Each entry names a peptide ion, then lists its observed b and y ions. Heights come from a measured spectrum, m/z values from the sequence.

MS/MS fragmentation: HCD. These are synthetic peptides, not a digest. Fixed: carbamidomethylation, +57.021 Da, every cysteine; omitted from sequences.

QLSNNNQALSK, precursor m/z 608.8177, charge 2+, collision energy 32
147.113 / 35 = y1
234.145 / 98 = y2
242.150 / 33 = b2
329.182 / 6 = b3
347.229 / 35 = y3
418.266 / 31 = y4
444.730 / 4 = y8++
488.246 / 9 = y9++
544.788 / 7 = y10++
546.325 / 14 = y5
660.367 / 24 = y6
774.410 / 27 = y7
888.453 / 23 = y8
975.485 / 100 = y9
1070.522 / 4 = b10
1088.569 / 8 = y10

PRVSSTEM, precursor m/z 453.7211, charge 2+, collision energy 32
150.058 / 100 = y1
220.634 / 3 = b4++
254.161 / 16 = b2
279.101 / 2 = y2
353.230 / 5 = b3
379.196 / 1 = b7++
440.262 / 18 = b4
527.294 / 24 = b5
628.341 / 57 = b6
757.384 / 80 = b7
809.382 / 2 = y7

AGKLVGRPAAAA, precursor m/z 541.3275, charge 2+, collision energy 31
129.066 / 2 = b2
161.092 / 5 = y2
232.129 / 1 = y3
257.161 / 25 = b3
341.722 / 1 = b7++
370.245 / 52 = b4
400.219 / 7 = y5
425.767 / 4 = b9++
461.285 / 17 = b10++
469.313 / 21 = b5
477.298 / 24 = y10++
496.804 / 19 = b11++
505.809 / 12 = y11++
556.320 / 3 = y6
613.342 / 76 = y7
682.436 / 6 = b7
712.410 / 100 = y8
825.494 / 78 = y9
850.526 / 3 = b9
921.563 / 6 = b10